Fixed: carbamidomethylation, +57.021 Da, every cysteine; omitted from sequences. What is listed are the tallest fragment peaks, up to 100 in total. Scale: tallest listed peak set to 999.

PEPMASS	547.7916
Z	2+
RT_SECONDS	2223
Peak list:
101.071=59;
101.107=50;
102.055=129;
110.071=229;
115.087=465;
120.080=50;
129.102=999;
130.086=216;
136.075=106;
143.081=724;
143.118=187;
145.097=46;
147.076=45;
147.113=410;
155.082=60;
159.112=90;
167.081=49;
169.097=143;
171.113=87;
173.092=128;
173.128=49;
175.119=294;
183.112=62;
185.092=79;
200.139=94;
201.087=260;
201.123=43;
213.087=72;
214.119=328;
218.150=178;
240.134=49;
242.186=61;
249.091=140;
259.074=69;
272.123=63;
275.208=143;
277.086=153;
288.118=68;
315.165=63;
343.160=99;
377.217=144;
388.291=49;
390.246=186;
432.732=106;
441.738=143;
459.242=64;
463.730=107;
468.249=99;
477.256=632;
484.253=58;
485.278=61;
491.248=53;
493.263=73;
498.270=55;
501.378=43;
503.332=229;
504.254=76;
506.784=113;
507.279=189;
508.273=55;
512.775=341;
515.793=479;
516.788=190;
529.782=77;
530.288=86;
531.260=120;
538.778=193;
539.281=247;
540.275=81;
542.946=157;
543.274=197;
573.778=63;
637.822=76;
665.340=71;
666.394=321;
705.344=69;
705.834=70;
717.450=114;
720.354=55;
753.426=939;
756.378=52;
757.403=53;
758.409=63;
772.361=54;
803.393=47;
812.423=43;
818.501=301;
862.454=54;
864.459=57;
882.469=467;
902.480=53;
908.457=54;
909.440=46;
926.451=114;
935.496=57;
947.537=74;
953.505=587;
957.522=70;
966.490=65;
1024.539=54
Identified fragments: y1 (147.11) | y2 (275.21) | y3 (388.29) | y4 (501.38) | y6 (717.45) | y7 (818.50) | y8 (947.54) | b2 (277.09) | y1-H2O (129.10) | y1-NH3 (130.09) | b2-CH4SO (213.09) | b2-H2O (259.07) | b7-CH4SO (756.38) | a2 (249.09) | p-CH4SO++ (515.79) | p-H2O++ (538.78) | p-NH3++ (539.28) | imm. K (101.11) | imm. E (102.06)
Best candidate: M(ox)ETSELLKK
Conf.: 80%
Alternative assignments: M(ox)ETSEILKK (10%)

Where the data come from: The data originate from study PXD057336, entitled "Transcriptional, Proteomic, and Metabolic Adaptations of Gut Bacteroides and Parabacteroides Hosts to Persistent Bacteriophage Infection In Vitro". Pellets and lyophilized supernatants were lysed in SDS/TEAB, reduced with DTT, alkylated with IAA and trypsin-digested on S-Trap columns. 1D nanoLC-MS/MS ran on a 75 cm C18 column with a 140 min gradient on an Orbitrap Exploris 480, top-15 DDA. The peptides come from proteins digested with trypsin. The fragmentation method was HCD, and the measurements were made on Orbitrap Exploris 480.